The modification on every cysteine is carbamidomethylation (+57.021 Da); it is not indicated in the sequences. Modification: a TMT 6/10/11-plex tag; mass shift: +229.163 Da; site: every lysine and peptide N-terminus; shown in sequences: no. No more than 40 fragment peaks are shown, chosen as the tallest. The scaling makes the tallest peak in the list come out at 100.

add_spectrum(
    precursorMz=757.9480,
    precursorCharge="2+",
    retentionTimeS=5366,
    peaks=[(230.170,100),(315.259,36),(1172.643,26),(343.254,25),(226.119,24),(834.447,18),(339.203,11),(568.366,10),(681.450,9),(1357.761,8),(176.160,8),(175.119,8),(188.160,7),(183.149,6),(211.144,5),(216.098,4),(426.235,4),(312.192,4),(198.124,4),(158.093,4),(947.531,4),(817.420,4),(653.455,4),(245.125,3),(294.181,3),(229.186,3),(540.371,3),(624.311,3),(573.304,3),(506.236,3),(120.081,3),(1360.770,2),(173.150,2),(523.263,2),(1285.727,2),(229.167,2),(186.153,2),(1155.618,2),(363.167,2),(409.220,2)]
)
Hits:
1. LPQLPITNFSR - firm, 99%
Elemental formula: C67[13C]4H116N17[15N]O18 | Calculated monoisotopic mass: 1513.8820 Da | Precursor error: -0.3 ppm | Intensity explained: 90% | Cleavages seen: 7 of 10 | Source protein: Filamin-A (Flna, Q8BTM8) | Location: 180-190 | Organism: Mus musculus | Precursor neutral mass: 1513.881 Da | Residues the ladder does not order: P2-Q3, P5-I6, F9-S10
Fragment matches:
120.081 Imm-F
158.093 y1-NH3
175.119 y1
183.149 LP-CO internal
198.124 PQ-CO internal
211.144 LP internal
216.098 TN internal
226.119 PQ internal
230.170 whole tag
245.125 y2-NH3
294.181 PIT-H2O internal
312.192 PIT internal
315.259 a1
339.203 PQL internal
343.254 b1
363.167 TNF internal
409.220 y3
426.235 PITN internal
506.236 y4-NH3
523.263 y4
540.371 a3
568.366 b3
573.304 PITNF internal
624.311 y5
653.455 a4
681.450 b4
817.420 y7-NH3
834.447 y7
947.531 y8
1155.618 y10-NH3
1172.643 y10

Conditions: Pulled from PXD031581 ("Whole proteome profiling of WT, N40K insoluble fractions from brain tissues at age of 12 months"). Sampled organism(s): Mus musculus. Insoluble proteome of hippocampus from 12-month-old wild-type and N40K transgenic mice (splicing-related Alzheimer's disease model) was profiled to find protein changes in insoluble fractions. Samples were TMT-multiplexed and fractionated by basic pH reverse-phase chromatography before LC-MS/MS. Sample details: run type: fraction series; material: hippocampus; time: 12 months of age; extract: RIPA-insoluble fraction (8 M urea, 2% SDS); tmt mix: wild type and N40K transgenic; fraction: 35. Proteins were cut into peptides with trypsin. Instrument: Q Exactive HF, HCD.